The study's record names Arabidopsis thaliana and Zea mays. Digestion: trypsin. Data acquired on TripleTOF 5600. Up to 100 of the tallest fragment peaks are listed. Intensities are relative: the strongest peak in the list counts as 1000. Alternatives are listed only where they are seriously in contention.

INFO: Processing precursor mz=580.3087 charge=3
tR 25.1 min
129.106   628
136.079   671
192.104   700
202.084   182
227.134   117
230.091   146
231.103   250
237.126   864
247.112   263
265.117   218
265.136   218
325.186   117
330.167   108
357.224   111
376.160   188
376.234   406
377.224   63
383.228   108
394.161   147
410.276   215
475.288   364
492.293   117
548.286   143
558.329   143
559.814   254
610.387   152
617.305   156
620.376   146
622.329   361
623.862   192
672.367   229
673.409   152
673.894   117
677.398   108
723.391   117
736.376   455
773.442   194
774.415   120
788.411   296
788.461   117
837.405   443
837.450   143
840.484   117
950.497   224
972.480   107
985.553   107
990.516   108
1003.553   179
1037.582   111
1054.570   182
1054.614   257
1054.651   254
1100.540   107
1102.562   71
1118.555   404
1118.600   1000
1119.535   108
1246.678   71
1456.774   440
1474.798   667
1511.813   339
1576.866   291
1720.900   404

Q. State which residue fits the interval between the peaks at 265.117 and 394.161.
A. Peak-to-peak difference 129.044; matches glutamate (E), residue mass 129.043.

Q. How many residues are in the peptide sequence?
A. 16 residues in total.

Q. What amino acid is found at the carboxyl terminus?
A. Lysine (K).

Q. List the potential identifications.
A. YTEVKPALTNM[Oxidation]VSAAK (prob. 99%)

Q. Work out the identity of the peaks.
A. y1-H2O at 129.11, a1 at 136.08, int. TE at 231.10, a2 at 237.13, b2-H2O at 247.11, b2 at 265.12, int. TEV at 330.17, b3-H2O at 376.16, y4 at 376.23, int. PALT at 383.23, b3 at 394.16, int. KPAL at 410.28, y5 at 475.29, y6-CH4SO at 558.33, y11++ at 559.81, y6 at 622.33, y12++ at 623.86, y7-CH4SO at 672.37, y7 at 736.38, y15++ at 788.41, y8 at 837.41, y9 at 950.50, b9-H2O at 985.55, b9 at 1003.55, b10-NH3 at 1100.54, y11 at 1118.60, y12 at 1246.68, y14-H2O at 1456.77, y14 at 1474.80

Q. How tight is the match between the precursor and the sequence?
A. Calc. m/z 580.3063, error +4.1 ppm.

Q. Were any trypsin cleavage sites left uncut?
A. It has none.

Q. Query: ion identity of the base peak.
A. The identity of the m/z 1118.600 peak is y11: the last 11 residues (PALTNMVSAAK), charge 1+.